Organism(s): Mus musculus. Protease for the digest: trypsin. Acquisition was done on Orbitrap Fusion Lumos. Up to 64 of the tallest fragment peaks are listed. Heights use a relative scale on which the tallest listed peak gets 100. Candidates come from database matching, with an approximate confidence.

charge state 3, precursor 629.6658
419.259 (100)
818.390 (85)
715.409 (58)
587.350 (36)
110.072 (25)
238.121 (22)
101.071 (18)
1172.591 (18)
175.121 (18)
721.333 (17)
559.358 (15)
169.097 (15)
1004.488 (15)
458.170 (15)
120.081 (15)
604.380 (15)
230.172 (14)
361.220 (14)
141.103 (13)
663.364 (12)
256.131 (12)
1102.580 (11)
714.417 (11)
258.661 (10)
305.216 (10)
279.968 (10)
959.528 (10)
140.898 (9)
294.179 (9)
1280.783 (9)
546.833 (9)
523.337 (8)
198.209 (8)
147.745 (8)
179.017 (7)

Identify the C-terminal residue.
Arginine (R)

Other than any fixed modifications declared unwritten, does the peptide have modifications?
The answer is yes: a TMTpro tag on the N-terminus.

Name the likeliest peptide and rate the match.
[+304.2071]-NPAQPASVPGGMDVSR
P(correct): 0.99

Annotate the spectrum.
101.071: imm(Q); 141.103: int. PA-CO; 169.097: int. PA; 175.121: y(1); 238.121: int. PAS-H2O; 256.131: int. PAS; 305.216: tag ion; 361.220: y(3); 419.259: b(1); 458.170: int. PGGMD; 559.358: a(3); 587.350: b(3); 715.409: b(4); 721.333: y(7); 818.390: y(8); 1004.488: y(10)

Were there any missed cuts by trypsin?
Zero.

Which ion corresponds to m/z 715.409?
m/z 715.409 is identified as b(4), representing the first 4 residues (NPAQ), charge 1+.

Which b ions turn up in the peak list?
b1, b3 and b4.